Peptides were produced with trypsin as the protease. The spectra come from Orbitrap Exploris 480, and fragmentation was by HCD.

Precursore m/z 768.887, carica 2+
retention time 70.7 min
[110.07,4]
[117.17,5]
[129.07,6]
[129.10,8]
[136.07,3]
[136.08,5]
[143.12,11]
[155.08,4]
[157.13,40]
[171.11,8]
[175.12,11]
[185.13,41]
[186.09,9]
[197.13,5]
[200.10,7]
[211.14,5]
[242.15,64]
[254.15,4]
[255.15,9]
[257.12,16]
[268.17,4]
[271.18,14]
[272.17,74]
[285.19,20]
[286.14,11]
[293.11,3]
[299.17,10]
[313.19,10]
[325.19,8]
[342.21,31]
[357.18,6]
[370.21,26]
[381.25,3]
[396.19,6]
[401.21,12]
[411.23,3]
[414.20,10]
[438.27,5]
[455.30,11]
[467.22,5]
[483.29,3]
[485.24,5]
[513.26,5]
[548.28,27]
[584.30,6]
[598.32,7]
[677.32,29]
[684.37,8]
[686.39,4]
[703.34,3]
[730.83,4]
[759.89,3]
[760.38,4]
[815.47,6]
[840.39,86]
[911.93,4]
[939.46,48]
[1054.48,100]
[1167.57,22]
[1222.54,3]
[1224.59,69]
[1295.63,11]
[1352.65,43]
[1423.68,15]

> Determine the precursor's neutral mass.
That works out to 1535.759 Da: (m/z − 1.00728) × 2.

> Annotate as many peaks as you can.
175.12 y1 +R | 272.17 y2 +P | 401.21 y3 +E | 548.28 y4 +F | 677.32 y5 +E | 840.39 y6 +Y | 939.46 y7 +V | 1054.48 y8 +D | 1167.57 y9 +L | 1224.59 y10 +G | 1295.63 y11 +A | 1352.65 y12 +G | 1423.68 y13 +A | 185.13 b2 +IA | 242.15 b3 +G | 313.19 b4 +A | 370.21 b5 +G | 483.29 b6 +L | 598.32 b7 +D | 255.15 y2-NH3 | 703.34 y13-H2O++ | 157.13 a2 | 285.19 a4 | 342.21 a5 | 455.30 a6 | 759.89 prec-H2O++ | 760.38 prec-NH3++ | 129.07 internal-AG | 143.12 internal-GL-CO | 171.11 internal-GL | 186.09 internal-GAG | 200.10 internal-AGA | 257.12 internal-AGAG | 286.14 internal-GLD | 293.11 internal-YE | 299.17 internal-GAGL | 357.18 internal-AGLD | 136.08 imm(Y)

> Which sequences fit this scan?
#1 IAGAGLDVYEFEPR	confident, 99%

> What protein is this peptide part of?
D-isomer specific 2-hydroxyacid dehydrogenase, NAD-binding protein (Pden_2196, A1B444), residues 253 to 266.

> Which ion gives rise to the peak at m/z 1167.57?
mz=1167.57; ion=y9; description=the last 9 residues (LDVYEFEPR), charge 1+

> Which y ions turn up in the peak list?
y1, y2, y3, y4, y5, y6, y7, y8, y9, y10, y11, y12 and y13.